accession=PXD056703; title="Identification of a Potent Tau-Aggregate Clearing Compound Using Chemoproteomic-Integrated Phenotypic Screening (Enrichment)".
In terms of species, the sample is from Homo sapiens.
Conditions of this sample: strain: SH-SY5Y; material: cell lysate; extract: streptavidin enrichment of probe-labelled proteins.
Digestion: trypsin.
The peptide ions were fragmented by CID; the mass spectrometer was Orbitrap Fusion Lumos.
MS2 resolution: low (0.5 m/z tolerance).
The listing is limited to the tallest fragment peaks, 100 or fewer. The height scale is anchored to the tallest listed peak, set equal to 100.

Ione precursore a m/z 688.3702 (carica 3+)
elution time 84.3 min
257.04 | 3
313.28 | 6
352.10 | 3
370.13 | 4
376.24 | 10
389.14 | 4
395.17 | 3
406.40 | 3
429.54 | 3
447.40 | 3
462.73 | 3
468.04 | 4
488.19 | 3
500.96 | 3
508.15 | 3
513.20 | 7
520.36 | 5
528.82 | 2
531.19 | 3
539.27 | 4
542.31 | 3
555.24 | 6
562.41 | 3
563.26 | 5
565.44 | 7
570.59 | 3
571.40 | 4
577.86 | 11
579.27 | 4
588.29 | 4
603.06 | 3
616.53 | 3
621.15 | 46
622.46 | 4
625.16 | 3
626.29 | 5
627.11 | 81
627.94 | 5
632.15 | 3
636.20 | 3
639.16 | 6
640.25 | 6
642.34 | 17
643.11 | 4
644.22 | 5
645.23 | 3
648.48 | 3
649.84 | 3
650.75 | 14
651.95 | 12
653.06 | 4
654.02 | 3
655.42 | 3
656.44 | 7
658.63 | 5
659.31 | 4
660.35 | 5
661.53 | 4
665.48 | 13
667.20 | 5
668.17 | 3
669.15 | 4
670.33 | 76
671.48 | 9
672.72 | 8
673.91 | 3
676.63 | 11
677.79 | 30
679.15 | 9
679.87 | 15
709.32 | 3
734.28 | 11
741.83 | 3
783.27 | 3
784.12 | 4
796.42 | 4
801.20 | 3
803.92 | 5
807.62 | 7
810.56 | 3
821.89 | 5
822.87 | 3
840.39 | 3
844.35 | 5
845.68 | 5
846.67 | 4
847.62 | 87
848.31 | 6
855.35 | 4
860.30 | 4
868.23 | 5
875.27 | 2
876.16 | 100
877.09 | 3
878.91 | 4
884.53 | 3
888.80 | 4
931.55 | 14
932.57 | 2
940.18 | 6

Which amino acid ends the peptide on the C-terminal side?
Lysine, i.e. K.

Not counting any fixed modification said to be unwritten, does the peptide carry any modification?
Yes, namely a TMT 6/10/11-plex tag on K17.

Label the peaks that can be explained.
313.28 [b(3)], 376.24 [y(1)], 577.86 [y(8)^2], 621.15 [y(15)-H2O^3], 627.11 [y(15)^3], 642.34 [y(9)^2], 650.75 [y(16)^3], 677.79 [y(10)^2], 709.32 [b(7)], 734.28 [y(11)^2], 847.62 [y(13)^2], 876.16 [y(14)^2]

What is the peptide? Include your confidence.
LAQGPELAEDDANLLHK[+229.1629]
Assignment confidence: 99%

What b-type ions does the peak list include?
b3 and b7.

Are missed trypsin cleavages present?
No missed sites.

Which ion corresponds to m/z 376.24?
The peak at m/z 376.24 is the ion y(1), which here means the last residue (K), charge 1+.